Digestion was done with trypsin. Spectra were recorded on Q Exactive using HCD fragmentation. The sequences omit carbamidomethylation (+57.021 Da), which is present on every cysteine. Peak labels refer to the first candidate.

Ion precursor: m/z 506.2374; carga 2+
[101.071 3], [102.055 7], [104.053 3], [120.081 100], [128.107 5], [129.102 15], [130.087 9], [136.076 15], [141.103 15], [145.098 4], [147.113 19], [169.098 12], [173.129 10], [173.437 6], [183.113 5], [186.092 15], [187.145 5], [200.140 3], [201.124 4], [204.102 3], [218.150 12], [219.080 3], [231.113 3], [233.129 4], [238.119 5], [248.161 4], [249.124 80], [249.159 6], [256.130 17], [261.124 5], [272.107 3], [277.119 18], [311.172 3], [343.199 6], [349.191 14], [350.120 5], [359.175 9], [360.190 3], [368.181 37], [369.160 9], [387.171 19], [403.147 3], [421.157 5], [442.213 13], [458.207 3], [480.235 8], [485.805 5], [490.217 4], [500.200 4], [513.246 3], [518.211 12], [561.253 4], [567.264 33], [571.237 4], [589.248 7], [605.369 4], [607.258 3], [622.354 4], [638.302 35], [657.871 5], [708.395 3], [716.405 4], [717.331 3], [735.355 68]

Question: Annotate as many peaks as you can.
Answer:
147.113  y(1)
218.150  y(2)
349.191  y(3)
480.235  y(4)
567.264  y(5)
638.302  y(6)
735.355  y(7)
368.181  y(7)(2+)
277.119  b(2)
129.102  y(1)-H2O
130.087  y(1)-NH3
200.140  y(2)-H2O
201.124  y(2)-NH3
359.175  y(7)-H2O(2+)
249.124  a(2)
141.103  internal PA-CO
169.098  internal PA
219.080  internal SM
238.119  internal PAS-H2O
256.130  internal PAS
350.120  internal SMM
387.171  internal PASM
421.157  internal ASMM
518.211  internal PASMM
589.248  internal PASMMA
102.055  imm E
104.053  imm M
120.081  imm F

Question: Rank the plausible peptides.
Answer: FEPASMMAK, probability 99%

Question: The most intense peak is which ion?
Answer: The annotation at m/z 120.081 is imm F, which stands for the immonium ion of phenylalanine.

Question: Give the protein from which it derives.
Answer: Tubulin alpha-2 chain (TUBA2, B9DGT7), residues 296 to 304; it is shared, with other genes numbering 6.

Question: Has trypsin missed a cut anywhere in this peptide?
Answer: Missed cleavages: none.